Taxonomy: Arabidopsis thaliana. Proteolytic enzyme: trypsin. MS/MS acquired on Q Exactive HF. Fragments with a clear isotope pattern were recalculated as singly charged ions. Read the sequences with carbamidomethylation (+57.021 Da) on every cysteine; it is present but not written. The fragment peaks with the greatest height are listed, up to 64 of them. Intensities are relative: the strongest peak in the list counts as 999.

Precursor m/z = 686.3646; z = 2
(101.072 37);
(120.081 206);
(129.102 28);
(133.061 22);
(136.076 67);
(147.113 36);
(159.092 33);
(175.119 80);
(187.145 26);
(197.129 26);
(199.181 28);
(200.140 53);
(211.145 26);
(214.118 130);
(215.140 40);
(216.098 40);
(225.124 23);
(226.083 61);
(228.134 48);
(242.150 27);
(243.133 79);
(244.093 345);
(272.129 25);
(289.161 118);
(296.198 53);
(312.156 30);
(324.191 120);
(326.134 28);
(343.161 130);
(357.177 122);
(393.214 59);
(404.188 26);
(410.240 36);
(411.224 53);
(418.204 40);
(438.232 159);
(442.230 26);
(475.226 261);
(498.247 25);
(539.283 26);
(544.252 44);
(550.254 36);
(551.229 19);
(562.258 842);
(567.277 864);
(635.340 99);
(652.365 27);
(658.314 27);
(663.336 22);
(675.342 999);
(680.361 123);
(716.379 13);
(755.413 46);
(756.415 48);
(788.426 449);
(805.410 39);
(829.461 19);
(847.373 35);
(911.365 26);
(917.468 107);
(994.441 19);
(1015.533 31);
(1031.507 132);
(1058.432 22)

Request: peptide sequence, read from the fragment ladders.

In neutral form, the 2+ precursor at m/z 686.3646 has a mass of 1370.715 Da.

The y series is read from the C-terminus and starts from water plus a proton (19.018):
y1 175.119: +156.101 = R
y2 289.161: +114.042 = N
y3 418.204: +129.043 = E
y4 475.226: +57.022 = G
y5 562.258: +87.032 = S
y6 675.342: +113.084 = L/I
y7 788.426: +113.084 = L/I
y8 917.468: +129.042 = E
y9 1031.507: +114.039 = N
How far from the last y ion to MH+? 340.21 = a stretch that the mass alone does not identify

These steps get as far as <gap 340.21>NELLSGENR, leaving the gaps open. L is written for L/I.

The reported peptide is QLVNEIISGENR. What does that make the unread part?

- QLV: calculated 340.211, observed 340.21
Its calculated mass is 1370.715 Da, and the precursor gives 1370.715.

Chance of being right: 99%
Peak labels: {"675.342": "y6", "567.277": "b5-NH3", "562.258": "y5", "788.426": "y7", "244.093": "int(NE)", "475.226": "y4", "438.232": "b4-NH3", "1031.507": "y9", "343.161": "int(VNE)", "214.118": "int(VN)", "680.361": "b6-NH3", "357.177": "int(NEI)", "324.191": "b3-NH3", "289.161": "y2", "917.468": "y8", "175.119": "y1", "243.133": "int(EI)", "226.083": "int(NE-H2O)", "544.252": "y5-H2O", "418.204": "y3", "215.140": "int(EI-CO)", "216.098": "int(NE-CO)", "101.072": "a1", "242.150": "b2", "658.314": "y6-NH3", "225.124": "b2-NH3"}